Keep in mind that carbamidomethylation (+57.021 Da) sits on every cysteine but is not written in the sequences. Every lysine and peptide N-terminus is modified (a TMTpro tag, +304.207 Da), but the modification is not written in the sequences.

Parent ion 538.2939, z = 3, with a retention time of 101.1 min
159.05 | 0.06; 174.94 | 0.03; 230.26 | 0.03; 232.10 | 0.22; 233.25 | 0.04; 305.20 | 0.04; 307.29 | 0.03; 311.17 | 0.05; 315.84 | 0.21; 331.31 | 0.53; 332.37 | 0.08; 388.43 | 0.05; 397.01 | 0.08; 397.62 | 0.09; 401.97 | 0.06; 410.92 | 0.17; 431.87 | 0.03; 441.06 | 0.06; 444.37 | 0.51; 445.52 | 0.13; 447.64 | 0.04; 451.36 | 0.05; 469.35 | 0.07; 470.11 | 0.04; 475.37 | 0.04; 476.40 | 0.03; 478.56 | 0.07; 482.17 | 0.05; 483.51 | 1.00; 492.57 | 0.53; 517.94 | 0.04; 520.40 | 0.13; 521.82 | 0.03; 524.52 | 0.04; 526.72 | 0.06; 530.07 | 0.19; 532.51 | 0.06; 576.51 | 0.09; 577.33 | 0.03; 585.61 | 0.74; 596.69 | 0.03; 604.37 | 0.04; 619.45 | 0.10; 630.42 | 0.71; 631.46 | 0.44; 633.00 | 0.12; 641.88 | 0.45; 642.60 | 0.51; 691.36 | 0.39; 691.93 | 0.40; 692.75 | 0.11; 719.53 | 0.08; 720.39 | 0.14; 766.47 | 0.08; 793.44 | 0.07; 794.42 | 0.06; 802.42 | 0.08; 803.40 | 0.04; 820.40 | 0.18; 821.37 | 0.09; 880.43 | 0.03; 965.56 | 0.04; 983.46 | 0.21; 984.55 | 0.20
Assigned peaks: [(159.05, "imm. W"), (232.10, "y2"), (315.84, "y5^2"), (331.31, "y3"), (397.62, "y6^2"), (410.92, "b5^2"), (444.37, "y4"), (445.52, "y4 isotope"), (475.37, "b2"), (483.51, "b6-H2O^2"), (492.57, "b6^2"), (576.51, "b7-H2O^2 or a3"), (585.61, "b7^2"), (604.37, "b3"), (630.42, "y5"), (633.00, "b8-H2O^2"), (641.88, "b8^2"), (691.36, "b9^2"), (719.53, "b4"), (793.44, "y6"), (802.42, "b5-H2O"), (803.40, "b5-H2O isotope"), (820.40, "b5"), (821.37, "b5 isotope"), (983.46, "b6")]
Match: GIEDTYWLVGR (99%)
Modifications: only the fixed ones | Error: +1.1 ppm | Matched intensity: 65% | Protein: Retinal guanylyl cyclase 1 (Gucy2e, P52785) | Residues: 1052-1062 | Observed mass: 1611.860 Da | Order taken from the database: G1-I2, G10-R11

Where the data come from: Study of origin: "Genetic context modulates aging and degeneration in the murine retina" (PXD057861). Organism: Mus musculus. Experimental condition: material: retina; mixed conditions: nine mouse strains at 4, 12 and 18 months, both sexes, plus pooled carrier channel. The protease used was trypsin. Mass spectrometer Orbitrap Eclipse, fragmentation CID. Fragment m/z values are accurate only to about 0.5.